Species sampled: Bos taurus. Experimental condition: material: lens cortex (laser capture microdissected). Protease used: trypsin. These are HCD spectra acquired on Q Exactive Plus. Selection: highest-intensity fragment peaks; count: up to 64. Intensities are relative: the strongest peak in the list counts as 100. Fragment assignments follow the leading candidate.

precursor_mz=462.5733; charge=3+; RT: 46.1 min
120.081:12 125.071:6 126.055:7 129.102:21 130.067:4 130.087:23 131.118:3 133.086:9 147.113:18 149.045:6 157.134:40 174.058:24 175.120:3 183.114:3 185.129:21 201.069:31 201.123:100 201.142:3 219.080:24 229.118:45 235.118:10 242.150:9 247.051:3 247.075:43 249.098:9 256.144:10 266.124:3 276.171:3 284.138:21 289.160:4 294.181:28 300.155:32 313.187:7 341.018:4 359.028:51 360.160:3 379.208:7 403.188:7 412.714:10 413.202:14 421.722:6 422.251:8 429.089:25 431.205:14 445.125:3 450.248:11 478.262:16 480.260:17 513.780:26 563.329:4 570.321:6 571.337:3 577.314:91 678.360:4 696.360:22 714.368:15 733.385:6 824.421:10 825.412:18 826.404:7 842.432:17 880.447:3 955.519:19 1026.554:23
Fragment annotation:
- y_1 +K, 147.113
- y_2 +F, 294.181
- y_3 +W, 480.260
- y_4 +P, 577.314
- y_4 2+, 289.160
- y_5 +H, 714.368
- y_6 +Q, 842.432
- y_6 2+, 421.722
- y_7 +I, 955.519
- y_7 2+, 478.262
- y_8 +A, 1026.554
- y_8 2+, 513.780
- y_9 2+ +I, 570.321
- b_2 +MD, 247.075
- b_3 +I, 360.160
- y_1-H2O, 129.102
- y_1-NH3, 130.087
- y_2-H2O, 276.171
- y_6-NH3, 825.412
- y_6-NH3 2+, 413.202
- a_2, 219.080
- internal IA-CO, 157.134
- internal IA, 185.129
- internal DI-CO, 201.123
- internal DI, 229.118
- internal HP, 235.118
- internal IQ, 242.150
- internal PW-CO, 256.144
- internal QH, 266.124
- internal PW, 284.138
- internal DIA, 300.155
- internal AIQ, 313.187
- internal IQH, 379.208
- internal PWF, 431.205
- internal AIQH, 450.248
- F immonium, 120.081
Suggested sequence: MDIAIQHPWFK
Conf.: 0.99
Not ruled out: none in contention
PTMs: none
Monoisotopic mass: 1384.6962 Da
Share of listed intensity explained: 74%
Cleavages seen: 9 of 10
Source protein: Alpha-crystallin A chain (CRYAA, P02470)
Taxon: Bos taurus
Measured neutral mass: 1384.698 Da
Order not shown by the fragments: M1-D2